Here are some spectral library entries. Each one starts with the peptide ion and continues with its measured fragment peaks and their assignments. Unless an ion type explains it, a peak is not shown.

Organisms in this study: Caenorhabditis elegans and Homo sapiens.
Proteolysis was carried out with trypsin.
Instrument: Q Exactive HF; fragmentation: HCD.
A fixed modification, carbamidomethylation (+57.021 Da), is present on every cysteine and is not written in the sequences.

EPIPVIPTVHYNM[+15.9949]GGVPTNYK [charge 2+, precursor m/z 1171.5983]
169.1337 = 66 (internal PV-CO)
197.1287 = 71 (internal PV)
199.1081 = 23 (a(2))
209.0916 = 12 (b(2)-H2O)
211.1449 = 8 (internal PI)
227.1026 = 19 (b(2))
295.1413 = 7 (internal PTN-H2O)
310.1771 = 10 (y(2))
310.2143 = 38 (internal IPV)
313.1514 = 14 (internal PTN)
322.1771 = 13 (b(3)-H2O)
340.1882 = 12 (b(3))
419.2295 = 14 (b(4)-H2O)
424.2217 = 12 (y(3))
437.2420 = 7 (b(4))
476.2136 = 10 (internal PTNY)
508.3168 = 7 (a(5))
518.2980 = 45 (b(5)-H2O)
536.3090 = 17 (b(5))
604.3126 = 8 (y(5)-H2O)
605.2946 = 12 (y(5)-NH3)
622.3199 = 100 (y(5))
631.3859 = 7 (b(6)-H2O)
649.3924 = 13 (b(6))
815.4065 = 24 (y(15)-CH4SO++)
835.4298 = 8 (y(8))
847.4037 = 36 (y(15)++)
871.9485 = 9 (y(16)-CH4SO++)
903.9446 = 9 (y(16)++)
970.0077 = 25 (y(18)-CH4SO++)
1002.0023 = 32 (y(18)++)
1008.4894 = 22 (b(19)-NH3++)
1032.5178 = 9 (y(10)-CH4SO)
1162.6034 = 8 (precursor-H2O++)
1195.5715 = 9 (y(11)-CH4SO)
1259.5593 = 11 (y(11))
1332.6329 = 16 (y(12)-CH4SO)
1396.6268 = 19 (y(12))
1629.8060 = 69 (y(15)-CH4SO)
1676.7964 = 9 (y(15)-NH3)
1693.8016 = 77 (y(15))
1702.8809 = 9 (b(16)-H2O)
1742.8782 = 10 (y(16)-CH4SO)
1806.8850 = 9 (y(16))
1939.0209 = 19 (y(18)-CH4SO)
2002.9965 = 20 (y(18))
Certainty: 99%

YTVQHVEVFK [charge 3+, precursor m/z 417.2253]
101.0715 = 8 (Q immonium)
102.0556 = 2 (E immonium)
110.0717 = 14 (H immonium)
120.0811 = 24 (F immonium)
129.1024 = 19 (y(1)-H2O)
130.0865 = 15 (y(1)-NH3)
136.0759 = 100 (Y immonium)
147.1129 = 21 (y(1))
173.1287 = 54 (internal TV-CO)
183.1131 = 3 (internal TV-H2O)
201.1238 = 11 (internal TV)
211.1084 = 3 (internal VE-H2O)
228.1352 = 2 (internal VQ)
229.1189 = 3 (internal VE)
237.1218 = 9 (a(2))
265.1194 = 2 (b(2))
294.1811 = 9 (y(2))
346.1829 = 2 (b(3)-H2O)
348.1659 = 5 (internal HVE-H2O)
365.1936 = 3 (internal VQH)
366.1818 = 3 (internal HVE)
379.7129 = 5 (y(6)++)
393.2528 = 3 (y(3))
434.7365 = 6 (y(7)-H2O++)
435.2308 = 8 (y(7)-NH3++)
465.2458 = 4 (internal HVEV)
522.2949 = 6 (y(4))
621.3701 = 4 (y(5))
758.4225 = 8 (y(6))
869.4644 = 3 (y(7)-NH3)
886.4821 = 3 (y(7))
Certainty: 99%

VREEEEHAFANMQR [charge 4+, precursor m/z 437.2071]
158.0918 = 6 (y(1)-NH3)
175.1192 = 29 (y(1))
191.1167 = 5 (internal AF-CO)
209.1021 = 5 (y(3)-NH3++)
219.1123 = 6 (internal AF)
239.1490 = 5 (b(2)-NH3)
286.1504 = 27 (y(2)-NH3)
303.1775 = 47 (y(2))
434.2179 = 17 (y(3))
446.1993 = 10 (b(7)-H2O++)
455.2073 = 100 (b(7)++)
481.7187 = 4 (b(8)-H2O++)
490.7255 = 61 (b(8)++)
531.2308 = 6 (y(4)-NH3)
564.2601 = 15 (b(9)++)
599.7734 = 9 (b(10)++)
643.3000 = 8 (b(5))
772.3476 = 33 (b(6))
980.4426 = 4 (b(8))
Certainty: 99%

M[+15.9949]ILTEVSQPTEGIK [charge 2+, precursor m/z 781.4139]
129.1026 = 20 (y(1)-H2O)
147.1130 = 23 (y(1))
197.1291 = 15 (b(2)-CH4SO)
233.1322 = 100 (a(2))
261.1269 = 55 (b(2))
374.2124 = 40 (b(3))
644.3648 = 52 (y(6))
859.4565 = 21 (y(8))
958.5261 = 18 (y(9))
1087.5599 = 13 (y(10))
1188.6211 = 31 (y(11))
1301.7064 = 19 (y(12))
Certainty: 99%